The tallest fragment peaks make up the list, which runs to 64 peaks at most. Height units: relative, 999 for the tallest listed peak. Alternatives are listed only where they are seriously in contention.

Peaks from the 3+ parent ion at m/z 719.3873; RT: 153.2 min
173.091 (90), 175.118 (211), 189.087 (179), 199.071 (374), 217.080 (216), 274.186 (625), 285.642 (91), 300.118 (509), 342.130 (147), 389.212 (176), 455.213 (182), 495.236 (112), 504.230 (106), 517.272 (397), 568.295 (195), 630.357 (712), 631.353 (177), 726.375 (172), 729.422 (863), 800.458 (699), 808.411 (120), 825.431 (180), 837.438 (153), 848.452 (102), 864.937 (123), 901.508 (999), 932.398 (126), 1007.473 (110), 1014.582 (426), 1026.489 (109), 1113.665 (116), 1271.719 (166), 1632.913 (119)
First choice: DTTPDELLSAVLTAVLQDVR - 99%
Modified residues: none | Formula: C93H158N24O34 | Calculated monoisotopic mass: 2155.1372 Da | Precursor error: +1.3 ppm | Cleavages seen: 12 of 19 | Residues whose order the peaks leave open: D1-T2, T3-L8, S9-A10
What each peak is: 173.091 -> internal-TA | 175.118 -> y(1) | 189.087 -> a(2) | 199.071 -> b(2)-H2O | 217.080 -> b(2) | 274.186 -> y(2) | 300.118 -> b(3)-H2O | 342.130 -> internal-PDE | 389.212 -> y(3) | 455.213 -> internal-PDEL | 517.272 -> y(4) | 568.295 -> internal-PDELL | 630.357 -> y(5) | 729.422 -> y(6) | 800.458 -> y(7) | 901.508 -> y(8) | 1014.582 -> y(9) | 1113.665 -> y(10) | 1271.719 -> y(12)

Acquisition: The sample is from Cricetulus griseus. Digestion: trypsin. Fragmentation: HCD; instrument: Orbitrap Eclipse.